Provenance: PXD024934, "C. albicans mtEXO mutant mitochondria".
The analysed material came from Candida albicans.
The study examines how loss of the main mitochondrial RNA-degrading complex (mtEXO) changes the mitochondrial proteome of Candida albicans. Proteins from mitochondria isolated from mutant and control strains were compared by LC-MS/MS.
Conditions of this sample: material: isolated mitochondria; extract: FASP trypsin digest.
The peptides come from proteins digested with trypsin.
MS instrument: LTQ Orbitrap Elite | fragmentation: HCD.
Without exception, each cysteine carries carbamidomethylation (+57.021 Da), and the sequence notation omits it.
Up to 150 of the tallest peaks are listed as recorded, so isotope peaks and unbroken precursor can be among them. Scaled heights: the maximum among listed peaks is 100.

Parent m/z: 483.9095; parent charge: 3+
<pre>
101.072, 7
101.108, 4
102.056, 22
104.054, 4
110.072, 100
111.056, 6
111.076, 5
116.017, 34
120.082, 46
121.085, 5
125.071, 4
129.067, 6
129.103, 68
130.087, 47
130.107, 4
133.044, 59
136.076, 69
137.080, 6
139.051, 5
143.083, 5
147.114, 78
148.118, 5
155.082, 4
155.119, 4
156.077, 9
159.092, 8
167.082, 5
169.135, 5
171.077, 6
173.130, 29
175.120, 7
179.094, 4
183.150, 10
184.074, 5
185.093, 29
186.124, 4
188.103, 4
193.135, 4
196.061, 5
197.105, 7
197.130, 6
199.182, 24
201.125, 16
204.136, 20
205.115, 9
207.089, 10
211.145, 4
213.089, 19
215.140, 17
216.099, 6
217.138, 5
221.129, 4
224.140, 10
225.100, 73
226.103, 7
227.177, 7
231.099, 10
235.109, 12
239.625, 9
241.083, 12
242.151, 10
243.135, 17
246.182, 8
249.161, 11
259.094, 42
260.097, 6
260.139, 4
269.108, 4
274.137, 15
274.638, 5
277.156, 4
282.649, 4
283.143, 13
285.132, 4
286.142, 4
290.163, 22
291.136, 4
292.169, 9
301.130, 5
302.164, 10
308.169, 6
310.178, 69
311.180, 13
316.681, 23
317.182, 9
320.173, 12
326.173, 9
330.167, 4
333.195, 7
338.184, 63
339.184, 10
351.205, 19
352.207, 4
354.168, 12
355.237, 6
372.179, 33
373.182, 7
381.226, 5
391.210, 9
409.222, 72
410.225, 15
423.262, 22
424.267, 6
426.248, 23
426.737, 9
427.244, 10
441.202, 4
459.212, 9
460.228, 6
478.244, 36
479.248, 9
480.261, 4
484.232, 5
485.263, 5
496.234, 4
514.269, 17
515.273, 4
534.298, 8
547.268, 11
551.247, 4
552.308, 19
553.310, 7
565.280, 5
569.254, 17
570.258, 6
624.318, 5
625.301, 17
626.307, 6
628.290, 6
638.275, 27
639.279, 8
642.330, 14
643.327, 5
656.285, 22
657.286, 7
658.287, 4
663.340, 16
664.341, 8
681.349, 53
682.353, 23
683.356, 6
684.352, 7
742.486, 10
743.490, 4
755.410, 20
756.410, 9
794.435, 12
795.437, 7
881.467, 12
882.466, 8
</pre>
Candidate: HSIACSLEELYK (confidence 0.99)
Precursor mass error: +6.7 ppm
Bonds covered: 10 of 11
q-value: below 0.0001
Organism: Candida albicans
Precursor neutral mass: 1448.707 Da
Stretches of unproven order: H1-S2
Peak annotations:
| m/z | ion |
|---|---|
| 101.108 | immonium K |
| 102.056 | immonium E |
| 110.072 | immonium H |
| 111.076 | immonium H isotope |
| 129.103 | y1-H2O |
| 130.087 | y1-NH3 |
| 130.107 | y1-H2O isotope |
| 133.044 | immonium C(cam) |
| 136.076 | immonium Y |
| 137.080 | immonium Y isotope |
| 147.114 | y1 |
| 148.118 | y1 isotope |
| 173.130 | internal SI-CO |
| 197.105 | a2 |
| 201.125 | internal SI |
| 205.115 | b4 2+ |
| 207.089 | b2-H2O |
| 215.140 | internal LE-CO |
| 225.100 | b2 |
| 226.103 | b2 isotope |
| 231.099 | internal EE-CO |
| 241.083 | internal EE-H2O |
| 243.135 | internal LE |
| 249.161 | internal LY-CO |
| 259.094 | internal EE |
| 260.097 | internal EE isotope |
| 277.156 | internal LY |
| 285.132 | b5 2+ |
| 292.169 | y2-H2O |
| 310.178 | y2 |
| 311.180 | y2 isotope |
| 320.173 | b3-H2O |
| 330.167 | internal SLE |
| 338.184 | b3 |
| 354.168 | internal LEE-H2O |
| 372.179 | internal LEE |
| 373.182 | internal LEE isotope |
| 381.226 | a4 |
| 391.210 | b4-H2O |
| 409.222 | b4 |
| 410.225 | b4 isotope |
| 423.262 | y3 |
| 424.267 | y3 isotope |
| 459.212 | internal SLEE |
| 485.263 | internal LEEL |
| 534.298 | y4-H2O |
| 551.247 | b5-H2O |
| 552.308 | y4 |
| 553.310 | y4 isotope |
| 569.254 | b5 |
| 570.258 | b5 isotope |
| 628.290 | a6 |
| 638.275 | b6-H2O |
| 639.279 | b6-H2O isotope |
| 656.285 | b6 |
| 657.286 | b6 isotope |
| 658.287 | b6 2nd isotope |
| 663.340 | y5-H2O |
| 664.341 | y5-H2O isotope |
| 681.349 | y5 |
| 682.353 | y5 isotope |
| 683.356 | y5 2nd isotope |
| 794.435 | y6 |
| 795.437 | y6 isotope |
| 881.467 | y7 |
| 882.466 | y7 isotope |
Further peaks fit a co-eluting peptide: DPLQYFGK, charge 2, m/z 484.25; its peaks: y2 204.136, b2 213.089, b3 326.173, y3 351.205, y4 514.269, y5 642.330, y6 755.410